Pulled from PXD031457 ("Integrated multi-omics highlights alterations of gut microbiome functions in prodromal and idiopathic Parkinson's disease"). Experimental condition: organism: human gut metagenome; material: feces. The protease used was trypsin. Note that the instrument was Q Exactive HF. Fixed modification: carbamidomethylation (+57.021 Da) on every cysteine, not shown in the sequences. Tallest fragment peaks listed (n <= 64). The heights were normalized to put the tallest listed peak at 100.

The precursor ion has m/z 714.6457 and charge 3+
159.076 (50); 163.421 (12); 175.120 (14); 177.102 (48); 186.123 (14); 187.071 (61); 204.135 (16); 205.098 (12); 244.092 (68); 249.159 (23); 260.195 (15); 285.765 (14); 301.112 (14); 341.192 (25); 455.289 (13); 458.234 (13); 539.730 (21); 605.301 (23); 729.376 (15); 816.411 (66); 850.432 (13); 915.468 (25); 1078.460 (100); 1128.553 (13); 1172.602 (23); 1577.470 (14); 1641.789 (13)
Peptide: DAGFGLSGASSNPCSETYHGK (probable)
Elemental formula: C89H132N26O34S
Precursor mass error: +1.5 ppm
Explained intensity: 59%
Neutral mass: 2140.915 Da
Assignments:
  159.076 a2+
  177.102 internal GF-CO
  186.123 y2-H2O+
  187.071 b2+
  204.135 y2+
  205.098 internal GF
  244.092 b3+
  341.192 y3+
  539.730 y9++
  605.301 y5+
  1078.460 y9+